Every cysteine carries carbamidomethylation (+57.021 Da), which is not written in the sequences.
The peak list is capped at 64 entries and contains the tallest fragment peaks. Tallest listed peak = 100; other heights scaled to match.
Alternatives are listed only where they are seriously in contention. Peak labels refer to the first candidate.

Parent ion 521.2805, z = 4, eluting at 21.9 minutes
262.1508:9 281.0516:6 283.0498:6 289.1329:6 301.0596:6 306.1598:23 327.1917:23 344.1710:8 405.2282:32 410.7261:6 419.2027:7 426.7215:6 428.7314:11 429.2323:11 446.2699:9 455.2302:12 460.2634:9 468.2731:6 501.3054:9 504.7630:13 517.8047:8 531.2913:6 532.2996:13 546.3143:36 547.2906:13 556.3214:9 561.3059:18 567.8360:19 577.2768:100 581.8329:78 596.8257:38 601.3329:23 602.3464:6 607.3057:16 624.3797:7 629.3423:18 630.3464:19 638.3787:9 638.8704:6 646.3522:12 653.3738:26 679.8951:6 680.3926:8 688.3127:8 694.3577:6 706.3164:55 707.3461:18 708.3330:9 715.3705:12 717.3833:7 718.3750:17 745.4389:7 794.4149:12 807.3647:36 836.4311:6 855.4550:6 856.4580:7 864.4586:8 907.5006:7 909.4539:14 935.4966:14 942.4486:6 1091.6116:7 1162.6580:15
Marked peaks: [(306.16, "y2 +MR"), (405.23, "y3 +V"), (577.28, "y5 +GD"), (706.32, "y6 +E"), (807.36, "y7 +T"), (468.27, "b9^2+"), (517.80, "b10^2+ +V"), (1091.61, "b11 +G"), (546.31, "b11^2+"), (1162.66, "b12 +A"), (581.83, "b12^2+"), (638.38, "b13^2+ +I"), (289.13, "y2-NH3"), (688.31, "y6-H2O"), (679.90, "b14-H2O^2+"), (680.39, "b14-NH3^2+")]
Top hit: VKVEVVHSGVGAITEGDVMR (strong, 90%)
Chemical formula: C89H152N26O29S
Calculated mass: 2081.0939 Da
Error: -0.5 ppm
From protein: Translation initiation factor IF-2 (infB, Q1DAM6)
Measured neutral mass: 2081.093 Da

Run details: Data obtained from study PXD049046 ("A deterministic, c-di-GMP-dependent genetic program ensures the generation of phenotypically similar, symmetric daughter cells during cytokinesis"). The sample was prepared from Myxococcus xanthus. Experimental condition: material: cells; treatment: biotin 100 µM and cephalexin 35 µg/ml; time: 4 h; medium: 1% CTT liquid medium; extract: streptavidin enrichment of biotinylated proteins, on-bead tryptic digest. Cleaved with trypsin. The instrument was Orbitrap Exploris 480, and the fragmentation method was HCD.